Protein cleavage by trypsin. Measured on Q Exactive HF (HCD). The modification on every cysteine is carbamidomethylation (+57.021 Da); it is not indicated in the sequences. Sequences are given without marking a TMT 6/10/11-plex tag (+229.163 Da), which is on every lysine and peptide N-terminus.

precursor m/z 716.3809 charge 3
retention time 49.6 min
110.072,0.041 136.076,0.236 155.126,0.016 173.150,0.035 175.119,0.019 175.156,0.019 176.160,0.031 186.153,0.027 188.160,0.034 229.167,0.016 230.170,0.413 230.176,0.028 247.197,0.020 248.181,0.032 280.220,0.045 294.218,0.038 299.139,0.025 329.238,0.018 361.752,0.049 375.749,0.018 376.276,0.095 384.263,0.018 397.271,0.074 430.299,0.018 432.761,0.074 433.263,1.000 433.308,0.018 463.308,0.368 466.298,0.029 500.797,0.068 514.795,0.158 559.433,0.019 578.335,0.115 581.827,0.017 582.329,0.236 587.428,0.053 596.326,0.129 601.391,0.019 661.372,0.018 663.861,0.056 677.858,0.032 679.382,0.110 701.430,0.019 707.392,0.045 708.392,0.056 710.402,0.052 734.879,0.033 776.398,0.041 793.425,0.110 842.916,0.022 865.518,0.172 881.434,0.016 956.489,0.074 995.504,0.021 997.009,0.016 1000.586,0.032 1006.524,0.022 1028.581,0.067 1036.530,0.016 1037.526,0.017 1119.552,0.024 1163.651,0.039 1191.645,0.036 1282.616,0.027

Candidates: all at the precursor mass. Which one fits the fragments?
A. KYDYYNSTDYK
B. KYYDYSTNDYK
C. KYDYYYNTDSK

(C)

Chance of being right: 99%
Peaks accounted for: 136.076 -> immonium Y, 230.170 -> whole tag, 294.218 -> b(1) 2+, 375.749 -> b(2) 2+, 376.276 -> y(1), 433.263 -> b(3) 2+, 463.308 -> y(2), 514.795 -> b(4) 2+, 559.433 -> a(1), 578.335 -> y(3), 587.428 -> b(1), 596.326 -> b(5) 2+, 661.372 -> y(4)-H2O, 677.858 -> b(6) 2+, 679.382 -> y(4), 734.879 -> b(7) 2+, 776.398 -> y(5)-NH3, 793.425 -> y(5), 842.916 -> b(9) 2+, 865.518 -> b(3), 956.489 -> y(6), 1000.586 -> a(4), 1028.581 -> b(4), 1119.552 -> y(7), 1163.651 -> a(5), 1191.645 -> b(5), 1282.616 -> y(8)